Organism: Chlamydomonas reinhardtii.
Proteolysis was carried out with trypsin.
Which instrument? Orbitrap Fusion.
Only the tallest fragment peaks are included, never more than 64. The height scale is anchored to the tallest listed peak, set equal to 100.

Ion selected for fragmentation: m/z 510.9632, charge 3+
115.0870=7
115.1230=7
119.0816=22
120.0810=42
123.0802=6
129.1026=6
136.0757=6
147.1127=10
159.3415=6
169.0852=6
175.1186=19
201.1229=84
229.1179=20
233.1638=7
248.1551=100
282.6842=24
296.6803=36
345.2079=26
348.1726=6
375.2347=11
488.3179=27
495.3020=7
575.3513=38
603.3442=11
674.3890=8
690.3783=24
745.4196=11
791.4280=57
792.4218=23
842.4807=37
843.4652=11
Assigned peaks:
115.0870: a2
175.1186: y1
201.1229: VT internal
229.1179: DL internal
248.1551: b5++
296.6803: b6++
345.2079: b7++
375.2347: y3
488.3179: y4
495.3020: b5
603.3442: y5
745.4196: y7
Putative IDs:
1. AAVRPPPPAADLVTR [0.99]
Calculated monoisotopic mass: 1529.8678 Da; Precursor error: -0.0 ppm; Bonds covered: 8 of 14; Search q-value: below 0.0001; Protein: Dihydroxyacetone kinase (CHLRE_13g607450v5, A0A2K3D1K8); Protein's organism: Chlamydomonas reinhardtii; Precursor neutral mass: 1529.868 Da